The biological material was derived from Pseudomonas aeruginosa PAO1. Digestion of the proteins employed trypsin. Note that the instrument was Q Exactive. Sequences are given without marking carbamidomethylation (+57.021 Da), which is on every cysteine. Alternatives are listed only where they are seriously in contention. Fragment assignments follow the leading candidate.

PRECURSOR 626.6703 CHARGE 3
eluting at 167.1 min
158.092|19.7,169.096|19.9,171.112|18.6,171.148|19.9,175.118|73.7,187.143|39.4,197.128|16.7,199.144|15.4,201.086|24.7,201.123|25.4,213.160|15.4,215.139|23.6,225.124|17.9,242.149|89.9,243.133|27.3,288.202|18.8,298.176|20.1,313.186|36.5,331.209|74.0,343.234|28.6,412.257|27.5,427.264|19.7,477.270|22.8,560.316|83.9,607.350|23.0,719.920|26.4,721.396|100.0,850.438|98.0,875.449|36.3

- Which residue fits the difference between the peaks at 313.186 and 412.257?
  A difference of 99.071 is observed; it matches valine (V), residue mass 99.068.

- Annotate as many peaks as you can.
  y1 (175.118), y3 (331.209), y5 (607.350), y6 (721.396), y7 (850.438), b2 (242.149), b3 (313.186), b4 (412.257), y1-17 (158.092), y4-17 (427.264), b2-17 (225.124), internal-AV (171.112), internal-VV-28 (171.148), internal-TL-28 (187.143), internal-TL-18 (197.128), internal-VV (199.144), internal-TL (215.139), internal-LE (243.133)

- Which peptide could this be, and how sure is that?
  IQAVVSSETLENYLGVR
Assignment confidence: 99%
Close rivals: n/a

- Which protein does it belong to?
  endopeptidase La (DT376_15500, A0A367M9A6), residues 109 to 125; the same sequence is also encoded elsewhere (other genes: 1).

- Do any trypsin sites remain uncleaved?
  No.

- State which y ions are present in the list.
  y1, y3, y5, y6 and y7.

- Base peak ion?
  The ion observed at m/z 721.396 is y6. It represents the last 6 residues (NYLGVR), charge 1+.